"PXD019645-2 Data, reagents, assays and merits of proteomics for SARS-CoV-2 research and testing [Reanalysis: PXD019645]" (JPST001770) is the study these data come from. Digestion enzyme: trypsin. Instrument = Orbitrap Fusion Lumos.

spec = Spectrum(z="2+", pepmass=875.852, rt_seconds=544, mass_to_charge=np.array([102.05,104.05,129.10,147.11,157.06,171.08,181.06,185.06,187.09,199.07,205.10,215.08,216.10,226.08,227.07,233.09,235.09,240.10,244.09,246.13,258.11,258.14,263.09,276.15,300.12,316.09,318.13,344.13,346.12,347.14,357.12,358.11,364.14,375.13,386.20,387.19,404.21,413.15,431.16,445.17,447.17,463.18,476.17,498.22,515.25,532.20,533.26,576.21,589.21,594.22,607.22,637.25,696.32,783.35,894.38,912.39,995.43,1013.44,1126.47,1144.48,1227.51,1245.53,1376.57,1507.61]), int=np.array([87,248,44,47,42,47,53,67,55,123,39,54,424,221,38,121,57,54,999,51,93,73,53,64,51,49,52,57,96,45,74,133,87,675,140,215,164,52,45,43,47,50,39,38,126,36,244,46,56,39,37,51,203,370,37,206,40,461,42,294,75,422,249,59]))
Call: NEMMTMTESYEQEK - very strong
Chemical formula: C70H111N17O29S3 | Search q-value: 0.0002
Peak labels: 102.05 imm. E | 104.05 imm. M | 129.10 y1-H2O | 147.11 y1 | 205.10 internal MT-CO | 215.08 internal MT-H2O | 216.10 a2 | 226.08 b2-H2O | 227.07 b2-NH3 | 233.09 internal MT | 235.09 internal MM-CO | 240.10 internal EQ-H2O | 244.09 b2 | 258.11 internal EQ | 258.14 y2-H2O | 263.09 internal MM | 276.15 y2 | 300.12 internal TES-H2O | 318.13 internal TES | 346.12 internal MMT-H2O | 347.14 a3 | 357.12 b3-H2O | 358.11 b3-NH3 | 364.14 internal MMT | 375.13 b3 | 386.20 y3-H2O | 387.19 y3-NH3 | 404.21 y3 | 463.18 internal TMTE | 498.22 y8-H2O 2+ | 515.25 y4-H2O | 533.26 y4 | 589.21 b5-H2O | 607.22 b5 | 696.32 y5 | 783.35 y6 | 894.38 y7-H2O | 912.39 y7 | 995.43 y8-H2O | 1013.44 y8 | 1126.47 y9-H2O | 1144.48 y9 | 1227.51 y10-H2O | 1245.53 y10 | 1376.57 y11 | 1507.61 y12